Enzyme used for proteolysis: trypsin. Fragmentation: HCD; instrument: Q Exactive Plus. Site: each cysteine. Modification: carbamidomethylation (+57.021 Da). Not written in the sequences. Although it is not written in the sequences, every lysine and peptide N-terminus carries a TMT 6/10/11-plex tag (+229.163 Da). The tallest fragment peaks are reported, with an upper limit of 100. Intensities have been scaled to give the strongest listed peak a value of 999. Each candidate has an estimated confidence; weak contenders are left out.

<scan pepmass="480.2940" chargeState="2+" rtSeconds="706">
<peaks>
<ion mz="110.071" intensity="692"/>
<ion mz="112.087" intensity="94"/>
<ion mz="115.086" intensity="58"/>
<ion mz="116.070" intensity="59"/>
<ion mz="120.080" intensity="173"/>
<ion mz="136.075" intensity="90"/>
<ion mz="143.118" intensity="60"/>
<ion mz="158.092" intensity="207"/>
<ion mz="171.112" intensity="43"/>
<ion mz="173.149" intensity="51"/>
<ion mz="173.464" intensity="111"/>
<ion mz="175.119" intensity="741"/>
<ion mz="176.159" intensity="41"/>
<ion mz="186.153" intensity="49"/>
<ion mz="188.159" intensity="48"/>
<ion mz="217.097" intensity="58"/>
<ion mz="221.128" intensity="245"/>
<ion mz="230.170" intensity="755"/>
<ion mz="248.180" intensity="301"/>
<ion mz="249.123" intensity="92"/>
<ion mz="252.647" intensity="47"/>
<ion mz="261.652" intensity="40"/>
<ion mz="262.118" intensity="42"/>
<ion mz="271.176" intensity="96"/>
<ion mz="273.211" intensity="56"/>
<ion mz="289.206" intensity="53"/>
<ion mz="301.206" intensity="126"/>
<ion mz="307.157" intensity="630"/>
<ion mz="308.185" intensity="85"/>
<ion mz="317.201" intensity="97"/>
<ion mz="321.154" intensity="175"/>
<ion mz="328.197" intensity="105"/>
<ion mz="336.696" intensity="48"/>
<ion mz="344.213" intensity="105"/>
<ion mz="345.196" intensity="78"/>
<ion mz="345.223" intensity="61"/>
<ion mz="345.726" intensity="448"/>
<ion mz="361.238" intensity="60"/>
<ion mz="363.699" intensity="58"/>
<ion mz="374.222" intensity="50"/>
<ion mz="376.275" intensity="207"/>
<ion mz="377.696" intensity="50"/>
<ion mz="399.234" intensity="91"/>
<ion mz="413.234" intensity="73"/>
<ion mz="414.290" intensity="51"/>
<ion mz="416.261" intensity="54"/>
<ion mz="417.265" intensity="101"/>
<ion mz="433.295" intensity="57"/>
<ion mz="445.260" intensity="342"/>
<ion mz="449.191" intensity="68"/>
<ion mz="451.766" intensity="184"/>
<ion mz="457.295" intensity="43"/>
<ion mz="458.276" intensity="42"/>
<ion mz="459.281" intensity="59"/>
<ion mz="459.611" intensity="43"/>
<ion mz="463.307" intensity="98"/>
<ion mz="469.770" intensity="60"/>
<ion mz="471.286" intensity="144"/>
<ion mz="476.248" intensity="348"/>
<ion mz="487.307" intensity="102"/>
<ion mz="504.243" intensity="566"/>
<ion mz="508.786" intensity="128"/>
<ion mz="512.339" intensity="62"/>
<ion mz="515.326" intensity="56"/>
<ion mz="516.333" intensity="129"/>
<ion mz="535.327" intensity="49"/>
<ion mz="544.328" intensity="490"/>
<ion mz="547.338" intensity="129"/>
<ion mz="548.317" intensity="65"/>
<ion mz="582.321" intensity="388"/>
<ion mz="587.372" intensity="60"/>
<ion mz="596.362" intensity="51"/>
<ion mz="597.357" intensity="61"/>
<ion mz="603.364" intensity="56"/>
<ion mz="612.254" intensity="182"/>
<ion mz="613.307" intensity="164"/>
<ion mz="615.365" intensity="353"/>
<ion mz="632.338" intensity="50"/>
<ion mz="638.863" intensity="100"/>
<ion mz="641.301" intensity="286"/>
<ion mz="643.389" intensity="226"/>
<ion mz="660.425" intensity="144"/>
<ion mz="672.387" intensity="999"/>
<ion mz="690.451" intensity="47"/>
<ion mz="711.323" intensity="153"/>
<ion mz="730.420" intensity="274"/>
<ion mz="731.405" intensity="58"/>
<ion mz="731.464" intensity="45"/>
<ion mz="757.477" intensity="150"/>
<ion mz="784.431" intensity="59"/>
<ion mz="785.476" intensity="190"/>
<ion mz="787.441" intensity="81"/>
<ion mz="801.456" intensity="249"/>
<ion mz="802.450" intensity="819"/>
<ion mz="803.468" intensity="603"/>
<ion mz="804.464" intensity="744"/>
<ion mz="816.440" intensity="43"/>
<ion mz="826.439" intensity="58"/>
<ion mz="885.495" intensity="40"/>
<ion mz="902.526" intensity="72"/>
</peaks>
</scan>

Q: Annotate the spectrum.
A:
| m/z | ion |
|---|---|
| 175.12 | y1 |
| 345.22 | y3 |
| 416.26 | y4 |
| 515.33 | y5 |
| 643.39 | y7 |
| 317.20 | b1 |
| 374.22 | b2 |
| 445.26 | b3 |
| 544.33 | b4 |
| 615.37 | b5 |
| 672.39 | b6 |
| 785.48 | b7 |
| 158.09 | y1-17 |
| 271.18 | y2-17 |
| 328.20 | y3-17 |
| 399.23 | y4-17 |
| 597.36 | b5-18 |
| 289.21 | a1 |
| 417.27 | a3 |
| 516.33 | a4 |
| 587.37 | a5 |
| 757.48 | a7 |
| 471.29 | precursor-18^2 |
| 112.09 | immonium R-17 |
| 230.17 | tag ion |

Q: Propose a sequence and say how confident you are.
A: SGAVAGLR
Conf.: high, 99%

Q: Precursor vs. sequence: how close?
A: Compared with the calculated m/z (480.2954), the error amounts to -2.9 ppm.

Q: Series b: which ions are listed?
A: b1, b2, b3, b4, b5, b6 and b7.

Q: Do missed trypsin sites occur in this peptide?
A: Count: 0.

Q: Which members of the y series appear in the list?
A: y1, y3, y4, y5 and y7.